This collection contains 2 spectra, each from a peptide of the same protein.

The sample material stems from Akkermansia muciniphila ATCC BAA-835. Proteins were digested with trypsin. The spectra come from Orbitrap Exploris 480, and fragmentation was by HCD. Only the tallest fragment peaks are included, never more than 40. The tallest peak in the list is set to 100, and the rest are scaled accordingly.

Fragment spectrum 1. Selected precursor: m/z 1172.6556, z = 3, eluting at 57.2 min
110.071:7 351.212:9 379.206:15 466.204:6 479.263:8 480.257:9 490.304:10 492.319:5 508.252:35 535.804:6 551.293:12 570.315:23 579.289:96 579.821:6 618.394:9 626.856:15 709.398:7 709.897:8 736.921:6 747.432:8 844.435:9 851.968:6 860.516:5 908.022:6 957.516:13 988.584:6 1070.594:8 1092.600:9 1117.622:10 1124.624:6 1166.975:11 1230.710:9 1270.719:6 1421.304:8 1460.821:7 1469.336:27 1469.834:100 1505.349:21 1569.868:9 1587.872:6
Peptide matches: {"LGAHEAPPAIISIFLGDLLDEIIEQIEKGGTKK": 0.99}
Ion assignments:
110.071 7 H immonium
351.212 9 a4
379.206 15 b4
466.204 6 n/a
479.263 8 b10++
480.257 9 a5
490.304 10 y5
492.319 5 int PPAII
508.252 35 b5
535.804 6 b11++
551.293 12 a6
570.315 23 b12-H2O++
579.289 96 b6
579.821 6 n/a
618.394 9 y6
626.856 15 b13-H2O++
709.398 7 b14++
709.897 8 b14++ 13C
736.921 6 y13++
747.432 8 y7
844.435 9 b9
851.968 6 b17++
860.516 5 y8
908.022 6 n/a
957.516 13 b10
988.584 6 y9
1070.594 8 b11
1092.600 9 n/a
1117.622 10 y10
1124.624 6 n/a
1166.975 11 parent-NH3+++
1230.710 9 y11
1270.719 6 b13
1421.304 8 n/a
1460.821 7 y27-NH3++
1469.336 27 y27++
1469.834 100 n/a
1505.349 21 n/a
1569.868 9 b16-H2O
1587.872 6 b16

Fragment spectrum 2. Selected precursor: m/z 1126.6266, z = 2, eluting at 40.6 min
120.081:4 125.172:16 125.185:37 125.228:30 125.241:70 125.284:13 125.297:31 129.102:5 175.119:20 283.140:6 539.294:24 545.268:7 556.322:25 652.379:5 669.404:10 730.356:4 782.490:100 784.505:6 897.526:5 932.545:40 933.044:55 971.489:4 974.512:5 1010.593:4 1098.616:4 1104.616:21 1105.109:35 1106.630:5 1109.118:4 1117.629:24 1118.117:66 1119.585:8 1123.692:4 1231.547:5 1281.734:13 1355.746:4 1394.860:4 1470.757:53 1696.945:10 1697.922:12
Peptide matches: {"ATTDRANQIGTLLDILPGQVR": 0.99}
Ion assignments:
120.081 4 n/a
125.172 16 n/a
125.185 37 n/a
125.228 30 n/a
125.241 70 n/a
125.284 13 n/a
125.297 31 n/a
129.102 5 n/a
175.119 20 y1
283.140 6 int PGQ
539.294 24 y5-NH3
545.268 7 b5
556.322 25 y5
652.379 5 y6-NH3
669.404 10 y6
730.356 4 b7
782.490 100 y7
784.505 6 n/a
897.526 5 y8
932.545 40 y17++
933.044 55 y17++ 13C
971.489 4 b9
974.512 5 n/a
1010.593 4 y9
1098.616 4 n/a
1104.616 21 n/a
1105.109 35 n/a
1106.630 5 n/a
1109.118 4 n/a
1117.629 24 parent-H2O++
1118.117 66 parent-NH3++
1119.585 8 n/a
1123.692 4 y10
1231.547 5 n/a
1281.734 13 y12
1355.746 4 b13
1394.860 4 y13
1470.757 53 b14
1696.945 10 b16
1697.922 12 n/a

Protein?
Glutamine synthetase catalytic region (Amuc_1258, B2URJ8).

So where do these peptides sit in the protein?
LGAHEAPPAIISIFLGDLLDEIIEQIEKGGTKK (393-425), ATTDRANQIGTLLDILPGQVR (635-655).

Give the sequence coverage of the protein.
Sequence coverage: 54/703 residues, 8%.